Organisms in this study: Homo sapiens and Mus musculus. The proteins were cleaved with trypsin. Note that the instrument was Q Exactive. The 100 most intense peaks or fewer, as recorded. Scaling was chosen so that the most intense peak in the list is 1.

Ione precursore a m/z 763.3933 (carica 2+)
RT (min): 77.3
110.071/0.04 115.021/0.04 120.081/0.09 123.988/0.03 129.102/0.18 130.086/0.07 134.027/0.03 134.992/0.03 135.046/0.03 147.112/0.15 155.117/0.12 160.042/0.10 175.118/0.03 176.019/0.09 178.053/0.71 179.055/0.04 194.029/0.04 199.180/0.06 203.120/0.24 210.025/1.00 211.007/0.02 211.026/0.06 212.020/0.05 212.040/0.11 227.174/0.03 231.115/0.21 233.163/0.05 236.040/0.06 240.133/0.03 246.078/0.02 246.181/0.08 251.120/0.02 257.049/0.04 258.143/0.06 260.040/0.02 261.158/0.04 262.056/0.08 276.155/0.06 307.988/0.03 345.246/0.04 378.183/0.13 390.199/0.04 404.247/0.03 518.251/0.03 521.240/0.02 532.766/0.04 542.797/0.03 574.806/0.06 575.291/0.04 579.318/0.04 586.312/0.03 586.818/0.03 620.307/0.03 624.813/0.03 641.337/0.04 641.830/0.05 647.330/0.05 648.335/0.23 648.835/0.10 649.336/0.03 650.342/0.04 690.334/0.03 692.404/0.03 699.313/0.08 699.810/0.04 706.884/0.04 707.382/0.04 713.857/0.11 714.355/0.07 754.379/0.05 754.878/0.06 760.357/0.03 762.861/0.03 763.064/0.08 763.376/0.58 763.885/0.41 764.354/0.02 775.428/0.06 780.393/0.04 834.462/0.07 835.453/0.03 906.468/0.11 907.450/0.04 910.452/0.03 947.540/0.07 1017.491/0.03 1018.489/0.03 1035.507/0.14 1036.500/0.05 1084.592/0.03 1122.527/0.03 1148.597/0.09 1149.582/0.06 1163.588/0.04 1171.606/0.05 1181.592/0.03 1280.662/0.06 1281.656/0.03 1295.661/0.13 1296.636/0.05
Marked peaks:
* 147.112 = y1+ +K
* 276.155 = y2+ +E
* 404.247 = y3+ +K
* 647.330 = y5+ +NE
* 775.428 = y6+ +K
* 906.468 = y7+ +M
* 1035.507 = y8+ +E
* 518.251 = y8++
* 1148.597 = y9+ +L
* 574.806 = y9++
* 1295.661 = y10+ +F
* 648.335 = y10++
* 713.857 = y11++ +M
* 231.115 = b2+ +VM
* 378.183 = b3+ +F
* 620.307 = b5+ +LE
* 1122.527 = b9+
* 690.334 = b11++ +KE
* 129.102 = y1-H2O+
* 130.086 = y1-NH3+
* 258.143 = y2-H2O+
* 1017.491 = y8-H2O+
* 203.120 = a2+
* 754.379 = precursor-H2O++
* 754.878 = precursor-NH3++
* 390.199 = int(FLE)
* 521.240 = int(MFLE)
* 120.081 = imm F
* 648.835 = y10++ 13C
* 649.336 = y10++ 13C2
* 714.355 = y11++ 13C
* 1018.489 = y8-H2O+ 13C
Peptide: VMFLEMKNEKEK (confidence 0.99)
PTMs: none | Elemental formula: C67H112N16O20S2 | Monoisotopic mass: 1524.7680 Da | Matched intensity: 33% | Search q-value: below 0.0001 | Protein: Sperm-associated antigen 5 (SPAG5, Q96R06) | Protein's organism: Homo sapiens | Neutral mass: 1524.772 Da | Order not shown by the fragments: N8-E9
Probably mixed in: ILQSHISDTSVVVK (2+, m/z 763.43): b2+ 227.174, y2+ 246.181, y3+ 345.246, b6+ 692.404, y9+ 947.540, y10+ 1084.592